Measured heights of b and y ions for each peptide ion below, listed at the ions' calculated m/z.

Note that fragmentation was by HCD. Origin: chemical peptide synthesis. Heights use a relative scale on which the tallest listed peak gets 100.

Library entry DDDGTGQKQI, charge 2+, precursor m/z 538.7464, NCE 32
132.102	43	y1
231.061	100	b2
260.160	19	y2
346.088	57	b3
388.255	33	y3
403.110	29	b4
504.157	33	b5
573.336	62	y5
674.383	24	y6
689.237	38	b7
731.405	38	y7
817.332	24	b8
945.391	62	b9

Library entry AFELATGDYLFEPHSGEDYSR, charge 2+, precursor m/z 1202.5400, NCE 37
175.119	30	y1
219.113	85	b2
262.151	5	y2
348.155	61	b3
425.214	50	y3
461.239	14	b4
532.277	6	b5
540.241	14	y4
726.305	12	y6
813.337	19	y7
950.396	10	y8
1047.449	100	y9
1176.492	23	y10
1323.560	27	y11
1436.644	11	y12
1599.707	11	y13
1714.734	5	y14
1771.756	6	y15

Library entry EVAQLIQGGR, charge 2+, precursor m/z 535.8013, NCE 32
175.119	7	y1
229.118	26	b2
232.140	3	y2
265.656	1	y5 2+
289.162	35	y3
300.155	4	b3
386.227	2	y7 2+
417.220	67	y4
428.214	7	b4
530.305	100	y5
541.298	5	b5
643.389	92	y6
771.447	37	y7
842.484	77	y8

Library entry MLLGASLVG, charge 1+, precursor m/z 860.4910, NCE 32
175.108	14	y2
245.132	100	b2
288.192	3	y3
358.216	36	b3
375.224	5	y4
415.237	25	b4
486.274	37	b5
573.307	74	b6
616.366	5	y7
686.391	27	b7
785.459	7	b8

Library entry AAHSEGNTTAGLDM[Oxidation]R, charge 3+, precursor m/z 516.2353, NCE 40
143.081	9	b2
175.119	30	y1
275.636	2	y4 2+
280.140	73	b3
322.154	100	y2
334.143	7	b7 2+
367.172	32	b4
437.181	41	y3
496.215	30	b5
550.265	20	y4
553.237	34	b6
607.287	98	y5
667.279	59	b7
678.324	73	y6
768.327	16	b8
779.372	11	y7

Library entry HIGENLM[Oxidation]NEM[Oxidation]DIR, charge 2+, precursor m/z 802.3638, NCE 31
175.119	11	y1
251.150	92	b2
288.203	100	y2
308.172	3	b3
437.214	15	b4
550.265	3	y4
551.257	11	b5
664.341	9	b6
793.351	17	y6
811.377	3	b7
940.386	3	y7
1053.470	3	y8
1054.462	2	b9
1167.513	4	y9
1316.525	9	b11
1353.577	35	y11
1466.661	4	y12

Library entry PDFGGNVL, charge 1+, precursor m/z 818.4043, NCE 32
213.087	89	b2
360.155	36	b3
417.177	21	b4
474.198	42	b5
588.241	100	b6
687.310	79	b7

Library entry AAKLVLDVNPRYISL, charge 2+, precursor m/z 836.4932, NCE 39
132.102	2	y1
143.081	11	b2
219.134	4	y2
271.176	25	b3
384.261	100	b4
481.277	1	y8 2+
483.329	19	b5
495.281	1	y4
596.413	3	b6
651.382	3	y5
711.440	2	b7
748.435	38	y6
765.456	1	y13 2+
862.478	18	y7
961.547	81	y8
1076.573	49	y9
1189.658	64	y10
1288.726	61	y11
1401.810	31	y12
1529.905	2	y13

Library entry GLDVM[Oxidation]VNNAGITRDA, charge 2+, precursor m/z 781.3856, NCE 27
171.113	12	b2
286.140	70	b3
361.183	16	y3
385.208	23	b4
462.231	54	y4
532.244	29	b5
575.315	9	y5
589.285	14	y11 2+
631.312	18	b6
632.336	57	y6
638.819	16	y12 2+
696.333	5	y13 2+
703.373	31	y7
736.862	10	b14 2+
745.355	6	b7
817.416	31	y8
859.398	3	b8
930.435	8	b9
931.459	100	y9
987.456	2	b10
1030.528	75	y10
1100.541	3	b11
1177.563	61	y11
1276.631	8	y12
1391.658	8	y13

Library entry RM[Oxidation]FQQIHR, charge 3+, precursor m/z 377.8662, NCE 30
156.593	20	y2 2+
175.119	95	y1
213.135	3	y3 2+
290.139	11	b4 2+
304.144	38	b2
312.178	100	y2
425.262	64	y3
451.212	38	b3
553.320	31	y4
579.271	31	b4
681.379	4	y5
707.329	10	b5

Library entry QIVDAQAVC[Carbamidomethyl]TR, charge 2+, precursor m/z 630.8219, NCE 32
175.119	22	y1
242.150	21	b2
276.167	5	y2
341.218	4	b3
436.197	19	y3
510.251	6	y9 2+
535.266	22	y4
606.303	44	y5
734.361	30	y6
805.398	49	y7
920.425	65	y8
1019.494	100	y9
1132.578	6	y10

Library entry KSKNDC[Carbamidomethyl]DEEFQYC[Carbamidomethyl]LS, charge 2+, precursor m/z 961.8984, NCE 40
216.134	64	b2
219.134	36	y2
344.229	46	b3
379.165	39	y3
424.682	36	b7 2+
458.272	21	b4
489.203	36	b8 2+
553.725	64	b9 2+
573.299	71	b5
627.259	32	b10 2+
691.288	14	b11 2+
733.330	29	b6
848.357	100	b7
977.399	68	b8
1106.442	100	b9
1253.510	50	b10
1381.569	14	b11